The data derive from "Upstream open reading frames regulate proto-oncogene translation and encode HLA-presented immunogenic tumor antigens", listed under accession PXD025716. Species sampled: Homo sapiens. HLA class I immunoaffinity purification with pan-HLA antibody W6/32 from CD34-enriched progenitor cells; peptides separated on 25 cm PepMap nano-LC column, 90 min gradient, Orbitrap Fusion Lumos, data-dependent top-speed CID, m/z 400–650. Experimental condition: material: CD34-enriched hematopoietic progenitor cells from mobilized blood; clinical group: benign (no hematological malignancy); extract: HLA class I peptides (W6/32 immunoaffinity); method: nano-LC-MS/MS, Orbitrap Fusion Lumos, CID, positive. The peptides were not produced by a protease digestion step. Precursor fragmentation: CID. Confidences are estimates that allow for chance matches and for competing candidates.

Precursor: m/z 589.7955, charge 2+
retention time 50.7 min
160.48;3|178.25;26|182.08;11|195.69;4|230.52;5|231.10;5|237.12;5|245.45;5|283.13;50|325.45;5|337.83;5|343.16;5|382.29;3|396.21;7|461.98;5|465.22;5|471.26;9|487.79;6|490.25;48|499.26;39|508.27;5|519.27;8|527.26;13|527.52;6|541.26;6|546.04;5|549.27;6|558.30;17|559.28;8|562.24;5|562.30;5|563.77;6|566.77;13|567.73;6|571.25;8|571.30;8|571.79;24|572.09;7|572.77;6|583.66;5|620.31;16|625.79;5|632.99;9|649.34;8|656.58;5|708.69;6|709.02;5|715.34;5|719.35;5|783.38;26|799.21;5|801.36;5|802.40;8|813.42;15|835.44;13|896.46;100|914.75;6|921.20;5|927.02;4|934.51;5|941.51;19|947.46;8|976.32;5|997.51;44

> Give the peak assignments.
y1 +Y 182.08
y2 +T 283.13
y3 +I 396.21
y4 +Y 559.28
b4 519.27
b5 +T 620.31
b6 +Y 783.38
b7 +I 896.46
b8 +T 997.51
b8 2+ 499.26
y4-H2O 541.26
b8-H2O 2+ 490.25

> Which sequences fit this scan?
SRFQTYITY, probability 99%

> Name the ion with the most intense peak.
m/z 896.46 is due to b7, that is, the first 7 residues (SRFQTYI), charge 1+.